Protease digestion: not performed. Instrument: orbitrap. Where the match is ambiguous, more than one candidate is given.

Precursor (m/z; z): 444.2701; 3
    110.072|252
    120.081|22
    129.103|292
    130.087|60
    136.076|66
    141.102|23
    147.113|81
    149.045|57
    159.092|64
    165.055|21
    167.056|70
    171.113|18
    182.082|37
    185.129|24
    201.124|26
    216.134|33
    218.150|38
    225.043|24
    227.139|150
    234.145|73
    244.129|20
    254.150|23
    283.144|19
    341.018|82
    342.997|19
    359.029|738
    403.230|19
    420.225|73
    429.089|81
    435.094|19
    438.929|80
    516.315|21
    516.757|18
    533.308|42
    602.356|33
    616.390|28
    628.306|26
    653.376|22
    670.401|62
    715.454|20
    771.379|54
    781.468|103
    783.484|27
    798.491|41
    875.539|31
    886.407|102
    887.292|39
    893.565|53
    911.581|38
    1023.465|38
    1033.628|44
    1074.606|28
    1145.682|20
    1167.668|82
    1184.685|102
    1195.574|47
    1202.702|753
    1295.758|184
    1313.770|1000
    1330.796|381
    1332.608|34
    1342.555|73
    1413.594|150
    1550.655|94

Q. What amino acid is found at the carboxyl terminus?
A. Lysine (K).

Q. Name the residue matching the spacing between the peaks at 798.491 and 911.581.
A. Observed difference: 113.090. Matching residue: leucine or isoleucine (L/I). Residue mass: 113.084.

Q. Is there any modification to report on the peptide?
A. No.

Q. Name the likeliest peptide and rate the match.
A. KGLRGSAKIWSK (prob. 0.99)

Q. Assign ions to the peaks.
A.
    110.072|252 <n/a>
    120.081|22 <n/a>
    129.103|292 <y1-H2O>
    130.087|60 <y1-NH3>
    136.076|66 <n/a>
    141.102|23 <b3-H2O++>
    147.113|81 <y1>
    149.045|57 <n/a>
    159.092|64 <W immonium>
    165.055|21 <n/a>
    167.056|70 <n/a>
    171.113|18 <n/a>
    182.082|37 <n/a>
    185.129|24 <n/a>
    201.124|26 <n/a>
    216.134|33 <y2-H2O>
    218.150|38 <n/a>
    225.043|24 <n/a>
    227.139|150 <n/a>
    234.145|73 <y2>
    244.129|20 <n/a>
    254.150|23 <n/a>
    283.144|19 <n/a>
    341.018|82 <n/a>
    342.997|19 <n/a>
    359.029|738 <n/a>
    403.230|19 <n/a>
    420.225|73 <y3>
    429.089|81 <n/a>
    435.094|19 <n/a>
    438.929|80 <n/a>
    516.315|21 <n/a>
    516.757|18 <n/a>
    533.308|42 <y4>
    602.356|33 <n/a>
    616.390|28 <n/a>
    628.306|26 <n/a>
    653.376|22 <b7-NH3>
    670.401|62 <b7>
    715.454|20 <n/a>
    771.379|54 <n/a>
    781.468|103 <b8-NH3>
    783.484|27 <n/a>
    798.491|41 <b8>
    875.539|31 <n/a>
    886.407|102 <n/a>
    887.292|39 <n/a>
    893.565|53 <b9-H2O>
    911.581|38 <b9>
    1023.465|38 <n/a>
    1033.628|44 <n/a>
    1074.606|28 <n/a>
    1145.682|20 <y10>
    1167.668|82 <b11-NH3>
    1184.685|102 <b11>
    1195.574|47 <n/a>
    1202.702|753 <y11>
    1295.758|184 <n/a>
    1313.770|1000 <n/a>
    1330.796|381 <prec>
    1332.608|34 <n/a>
    1342.555|73 <n/a>
    1413.594|150 <n/a>
    1550.655|94 <n/a>